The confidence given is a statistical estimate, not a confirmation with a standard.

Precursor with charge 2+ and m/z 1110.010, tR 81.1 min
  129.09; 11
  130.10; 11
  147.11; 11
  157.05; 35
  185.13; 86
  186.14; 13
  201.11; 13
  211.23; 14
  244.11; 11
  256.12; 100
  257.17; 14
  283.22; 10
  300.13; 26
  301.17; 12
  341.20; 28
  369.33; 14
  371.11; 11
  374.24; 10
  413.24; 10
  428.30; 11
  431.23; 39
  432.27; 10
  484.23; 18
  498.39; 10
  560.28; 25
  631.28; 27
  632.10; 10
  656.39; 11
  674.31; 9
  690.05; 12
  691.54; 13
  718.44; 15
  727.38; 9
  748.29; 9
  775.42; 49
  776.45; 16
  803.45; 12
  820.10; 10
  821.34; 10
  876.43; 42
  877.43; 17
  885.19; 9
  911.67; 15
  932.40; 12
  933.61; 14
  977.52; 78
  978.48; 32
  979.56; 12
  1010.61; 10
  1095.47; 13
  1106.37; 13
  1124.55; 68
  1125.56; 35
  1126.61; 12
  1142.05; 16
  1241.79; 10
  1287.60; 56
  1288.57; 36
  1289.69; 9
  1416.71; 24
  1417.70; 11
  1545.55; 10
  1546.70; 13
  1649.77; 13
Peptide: ALALDSCEEYFTTGSAEGNIK
Est. probability: 99%
Theoretical neutral mass: 2218.0100 Da
Precursor neutral mass: 2218.005 Da
Peak assignments: 129.09: y1-H2O, 147.11: y1, 157.05: a2, 185.13: b2, 256.12: b3, 341.20: a4, 369.33: b4, 374.24: y3, 413.24: y4-H2O, 431.23: y4, 432.27: y4 iso1, 484.23: b5, 560.28: y5, 631.28: y6, 632.10: y6 iso1, 656.39: b7-H2O, 674.31: b7, 718.44: y7, 775.42: y8, 776.45: y8 iso1, 803.45: b8, 876.43: y9, 877.43: y9 iso1, 932.40: b9, 977.52: y10, 978.48: y10 iso1, 1095.47: b10, 1124.55: y11, 1125.56: y11 iso1, 1287.60: y12, 1288.57: y12 iso1, 1416.71: y13, 1417.70: y13 iso1

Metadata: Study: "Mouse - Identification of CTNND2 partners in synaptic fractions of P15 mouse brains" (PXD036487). The biological material was derived from Mus musculus. For digestion, trypsin was used. Acquisition details: instrument Orbitrap Fusion, fragmentation HCD. Fragments were measured at unit resolution, so match them within 0.5 m/z.